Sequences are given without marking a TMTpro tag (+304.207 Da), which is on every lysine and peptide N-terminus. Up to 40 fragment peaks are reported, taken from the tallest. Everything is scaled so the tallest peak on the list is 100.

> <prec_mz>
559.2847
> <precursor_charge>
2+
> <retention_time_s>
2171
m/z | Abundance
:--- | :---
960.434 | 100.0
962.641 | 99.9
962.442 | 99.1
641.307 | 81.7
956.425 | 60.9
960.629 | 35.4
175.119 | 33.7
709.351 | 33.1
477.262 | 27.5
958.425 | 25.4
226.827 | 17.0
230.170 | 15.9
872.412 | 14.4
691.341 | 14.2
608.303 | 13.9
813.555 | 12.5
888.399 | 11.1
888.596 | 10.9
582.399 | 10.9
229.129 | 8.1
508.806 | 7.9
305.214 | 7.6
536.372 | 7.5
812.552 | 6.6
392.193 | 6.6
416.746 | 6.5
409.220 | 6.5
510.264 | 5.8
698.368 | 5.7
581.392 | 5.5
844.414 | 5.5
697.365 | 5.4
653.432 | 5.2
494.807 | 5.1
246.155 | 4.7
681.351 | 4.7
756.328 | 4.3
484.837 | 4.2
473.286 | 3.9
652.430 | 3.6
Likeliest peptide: GDMTYAR
Confidence in the match: 0.99
Molecular formula: C41[13C]7H77N11[15N]2O15S
Calculated mass: 1116.5558 Da
Precursor mass error: -0.9 ppm
Measured neutral mass: 1116.555 Da
Stretches of unproven order: none
Marked peaks: 641.307 -> y5, 175.119 -> y1, 709.351 -> b4, 477.262 -> b2, 872.412 -> b5, 691.341 -> b4-H2O, 608.303 -> b3, 229.129 -> y2-NH3, 305.214 -> tag ion, 392.193 -> y3-NH3, 409.220 -> y3, 510.264 -> y4, 844.414 -> a5, 246.155 -> y2, 681.351 -> a4, 756.328 -> y6

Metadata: Proteins were proteolysed with trypsin. MS instrument: Orbitrap Fusion Lumos.